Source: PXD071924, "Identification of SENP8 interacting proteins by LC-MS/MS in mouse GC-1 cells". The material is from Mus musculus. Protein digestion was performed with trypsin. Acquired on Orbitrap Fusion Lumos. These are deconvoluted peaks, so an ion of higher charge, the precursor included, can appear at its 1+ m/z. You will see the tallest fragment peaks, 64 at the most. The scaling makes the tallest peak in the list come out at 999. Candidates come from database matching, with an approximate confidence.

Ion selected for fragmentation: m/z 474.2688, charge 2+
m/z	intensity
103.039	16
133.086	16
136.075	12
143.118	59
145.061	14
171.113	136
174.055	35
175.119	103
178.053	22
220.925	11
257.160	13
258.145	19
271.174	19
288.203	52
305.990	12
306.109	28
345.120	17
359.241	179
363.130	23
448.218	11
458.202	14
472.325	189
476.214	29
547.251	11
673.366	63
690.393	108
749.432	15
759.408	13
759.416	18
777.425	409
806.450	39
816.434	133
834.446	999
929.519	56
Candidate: LGSW[+31.9898]LAIR
Match confidence: fairly high
Chemical formula: C43H70N12O12 | Precursor error: -0.6 ppm | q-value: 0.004 | Protein: Tight junction protein 1 (Tjp1, P39447) | Taxon: Mus musculus | Measured neutral mass: 946.523 Da | Residues the ladder does not order: none
Fragment annotation: 143.118 -> a2, 145.061 -> internal GS, 171.113 -> b2, 175.119 -> y1, 258.145 -> b3, 271.174 -> y2-NH3, 288.203 -> y2, 306.109 -> internal SW[+31.9898], 345.120 -> internal GSW[+31.9898]-H2O, 359.241 -> y3, 363.130 -> internal GSW[+31.9898], 448.218 -> a4, 458.202 -> b4-H2O, 472.325 -> y4, 476.214 -> b4, 673.366 -> y5-NH3, 690.393 -> y5, 759.416 -> y6-H2O, 777.425 -> y6, 816.434 -> y7-H2O, 834.446 -> y7